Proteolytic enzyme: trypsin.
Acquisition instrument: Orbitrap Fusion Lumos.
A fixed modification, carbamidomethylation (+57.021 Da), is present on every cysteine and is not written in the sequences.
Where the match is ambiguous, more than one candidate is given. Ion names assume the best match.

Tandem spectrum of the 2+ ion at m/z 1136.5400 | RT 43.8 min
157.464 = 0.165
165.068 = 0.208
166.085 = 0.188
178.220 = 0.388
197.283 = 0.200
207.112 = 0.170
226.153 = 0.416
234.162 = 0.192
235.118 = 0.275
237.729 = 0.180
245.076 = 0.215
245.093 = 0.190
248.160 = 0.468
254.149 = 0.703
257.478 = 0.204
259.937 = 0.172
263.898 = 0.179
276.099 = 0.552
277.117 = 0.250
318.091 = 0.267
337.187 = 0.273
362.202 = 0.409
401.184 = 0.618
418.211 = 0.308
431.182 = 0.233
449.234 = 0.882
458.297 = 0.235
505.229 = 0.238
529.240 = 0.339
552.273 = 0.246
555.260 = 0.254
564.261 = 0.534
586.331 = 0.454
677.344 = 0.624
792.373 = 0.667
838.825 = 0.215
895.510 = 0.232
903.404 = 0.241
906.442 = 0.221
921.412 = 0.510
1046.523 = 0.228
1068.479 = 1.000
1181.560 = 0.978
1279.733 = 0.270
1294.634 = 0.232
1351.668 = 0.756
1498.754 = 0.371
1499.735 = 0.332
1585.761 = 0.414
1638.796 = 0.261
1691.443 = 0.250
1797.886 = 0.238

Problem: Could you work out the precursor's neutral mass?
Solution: 2271.065 Da, calculated as (m/z − 1.00728) × 2.

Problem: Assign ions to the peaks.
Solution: y(2) 248.160 | y(3) 362.202 | y(4) 449.234 | y(5) 564.261 | y(6) 677.344 | y(7) 792.373 | y(9) 1068.479 | y(10) 1181.560 | y(11) 1294.634 | y(13) 1498.754 | y(14) 1585.761 | b(9) 921.412 | b(13) 1351.668 | b(9)-H2O 903.404 | internal-ED 245.076 | internal-PGV 254.149 | internal-M(+15.99)Q 276.099 | internal-FE 277.117 | internal-PGVM(+15.99) 401.184 | internal-IFED 505.229 | internal-PGVM(+15.99)Q 529.240

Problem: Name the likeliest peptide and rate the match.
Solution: ASPGVM(+15.99)QSFGIIFEDLDSNTK
Certainty: almost certain
Other contenders: none in contention

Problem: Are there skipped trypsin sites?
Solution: The peptide contains none.

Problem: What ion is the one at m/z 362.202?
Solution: m/z 362.202 is assigned as y(3), that is, the last 3 residues (NTK), charge 1+.

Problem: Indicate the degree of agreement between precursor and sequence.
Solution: By calculation the m/z is 1136.5437, which means an error of -3.3 ppm.

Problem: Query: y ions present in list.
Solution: y2, y3, y4, y5, y6, y7, y9, y10, y11, y13 and y14.